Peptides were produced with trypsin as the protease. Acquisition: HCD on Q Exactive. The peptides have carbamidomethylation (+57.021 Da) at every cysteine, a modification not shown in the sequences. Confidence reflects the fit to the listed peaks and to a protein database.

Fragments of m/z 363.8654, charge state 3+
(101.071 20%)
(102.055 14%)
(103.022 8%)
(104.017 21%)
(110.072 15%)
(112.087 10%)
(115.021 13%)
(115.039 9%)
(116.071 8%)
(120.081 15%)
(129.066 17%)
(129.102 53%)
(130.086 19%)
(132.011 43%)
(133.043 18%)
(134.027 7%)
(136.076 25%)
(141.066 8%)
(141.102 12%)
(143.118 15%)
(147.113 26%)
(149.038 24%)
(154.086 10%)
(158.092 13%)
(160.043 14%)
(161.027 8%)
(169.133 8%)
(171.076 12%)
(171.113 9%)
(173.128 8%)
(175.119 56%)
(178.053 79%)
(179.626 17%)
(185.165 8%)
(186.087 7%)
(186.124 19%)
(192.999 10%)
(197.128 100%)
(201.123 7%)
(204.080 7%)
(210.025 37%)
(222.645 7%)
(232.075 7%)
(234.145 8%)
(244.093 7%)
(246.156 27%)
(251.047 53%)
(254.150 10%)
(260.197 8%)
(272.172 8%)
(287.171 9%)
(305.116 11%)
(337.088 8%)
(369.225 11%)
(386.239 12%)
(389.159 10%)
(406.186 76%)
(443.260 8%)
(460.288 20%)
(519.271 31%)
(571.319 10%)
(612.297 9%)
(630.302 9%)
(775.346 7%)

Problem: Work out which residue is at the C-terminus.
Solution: Arginine (R).

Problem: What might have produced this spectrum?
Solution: KGTVGQICAR (prob. 99%)

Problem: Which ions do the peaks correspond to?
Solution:
* 101.071 = imm(Q)
* 112.087 = imm(R-NH3)
* 133.043 = imm(C(cam))
* 158.092 = y1-NH3
* 175.119 = y1
* 186.124 = b2
* 246.156 = y2
* 287.171 = b3
* 386.239 = b4
* 389.159 = y3-NH3
* 406.186 = y3
* 443.260 = b5
* 519.271 = y4
* 571.319 = b6
* 630.302 = y5-NH3

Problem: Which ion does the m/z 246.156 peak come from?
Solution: m/z 246.156 represents y2, namely the last 2 residues (AR), charge 1+.

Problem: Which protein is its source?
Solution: GON domain-containing protein (A0A1I8G1P9), residues 3388 to 3397 (shared; other genes: 2).

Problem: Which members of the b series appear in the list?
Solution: b2, b3, b4, b5 and b6.

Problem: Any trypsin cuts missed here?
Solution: 1 left uncut: after K1.